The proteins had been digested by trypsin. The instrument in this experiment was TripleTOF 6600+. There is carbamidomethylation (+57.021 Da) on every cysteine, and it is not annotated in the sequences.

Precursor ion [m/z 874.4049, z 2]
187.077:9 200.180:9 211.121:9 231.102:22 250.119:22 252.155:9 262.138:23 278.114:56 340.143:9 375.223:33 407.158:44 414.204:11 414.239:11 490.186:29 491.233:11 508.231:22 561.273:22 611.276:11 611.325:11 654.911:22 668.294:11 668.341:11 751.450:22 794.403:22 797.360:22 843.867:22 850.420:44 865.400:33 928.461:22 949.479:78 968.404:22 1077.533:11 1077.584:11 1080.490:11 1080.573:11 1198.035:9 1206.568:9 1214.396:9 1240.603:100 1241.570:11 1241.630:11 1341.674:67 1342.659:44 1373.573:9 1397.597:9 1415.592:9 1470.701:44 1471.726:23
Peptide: NYETYQVSTTGEIDK [very high]
Elemental formula: C75H114N18O30; Error: +0.2 ppm; Order not fixed by the main ion series: N1-Y2, S8-E12, D14-K15
Interpreted peaks: 1240.603 -> y11, 949.479 -> y9, 1341.674 -> y12, 278.114 -> b2, 407.158 -> b3, 850.420 -> y8, 1470.701 -> y13, 375.223 -> y3, 865.400 -> precursor-18^2+, 490.186 -> b4-18, 262.138 -> y2, 250.119 -> a2, 968.404 -> b8-17, 1077.533 -> y10, 1373.573 -> b12